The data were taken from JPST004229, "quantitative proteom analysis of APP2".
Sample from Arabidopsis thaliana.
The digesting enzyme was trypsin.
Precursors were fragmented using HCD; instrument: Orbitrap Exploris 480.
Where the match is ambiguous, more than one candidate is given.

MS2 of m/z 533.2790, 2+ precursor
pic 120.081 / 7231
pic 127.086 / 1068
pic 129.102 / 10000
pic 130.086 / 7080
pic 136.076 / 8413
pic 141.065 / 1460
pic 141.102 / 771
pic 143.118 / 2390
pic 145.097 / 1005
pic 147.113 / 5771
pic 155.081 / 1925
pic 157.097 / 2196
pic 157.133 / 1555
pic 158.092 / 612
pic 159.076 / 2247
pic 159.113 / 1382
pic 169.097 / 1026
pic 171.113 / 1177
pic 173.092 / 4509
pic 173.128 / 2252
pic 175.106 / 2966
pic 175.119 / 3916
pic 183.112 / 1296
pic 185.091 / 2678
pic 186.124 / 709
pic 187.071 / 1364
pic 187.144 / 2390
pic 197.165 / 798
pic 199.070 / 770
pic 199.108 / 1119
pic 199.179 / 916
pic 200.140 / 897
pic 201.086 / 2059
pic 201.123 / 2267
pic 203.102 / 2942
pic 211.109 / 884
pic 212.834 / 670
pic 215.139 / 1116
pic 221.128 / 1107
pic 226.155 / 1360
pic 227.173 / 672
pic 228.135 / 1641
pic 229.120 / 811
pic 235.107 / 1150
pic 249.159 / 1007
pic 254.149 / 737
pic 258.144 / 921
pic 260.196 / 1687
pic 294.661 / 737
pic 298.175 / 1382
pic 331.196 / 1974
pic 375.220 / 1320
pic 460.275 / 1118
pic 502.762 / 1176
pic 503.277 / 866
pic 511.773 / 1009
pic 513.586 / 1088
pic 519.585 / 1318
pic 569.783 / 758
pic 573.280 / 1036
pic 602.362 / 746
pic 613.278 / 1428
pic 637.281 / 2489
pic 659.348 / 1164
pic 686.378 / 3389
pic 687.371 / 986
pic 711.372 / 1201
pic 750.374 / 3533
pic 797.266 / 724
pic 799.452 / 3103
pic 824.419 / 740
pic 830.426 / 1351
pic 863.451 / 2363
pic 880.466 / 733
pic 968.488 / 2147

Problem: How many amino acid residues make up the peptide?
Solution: A total of 9 residues.

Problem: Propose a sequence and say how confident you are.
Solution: TTLLDM(+15.99)VEK
Confidence in the match: very strong, 99%

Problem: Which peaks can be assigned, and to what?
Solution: 147.11 (y1); 375.22 (y3); 637.28 (y5); 750.37 (y6); 863.45 (y7); 203.10 (b2); 129.10 (y1-H2O); 130.09 (y1-NH3); 258.14 (y2-H2O); 799.45 (y7-CH4SO); 185.09 (b2-H2O); 298.18 (b3-H2O); 175.11 (a2)

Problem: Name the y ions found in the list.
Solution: y1, y3, y5, y6 and y7.

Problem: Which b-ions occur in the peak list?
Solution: b2.

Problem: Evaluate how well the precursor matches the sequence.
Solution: Calculated m/z: 533.2785; error: +1.0 ppm.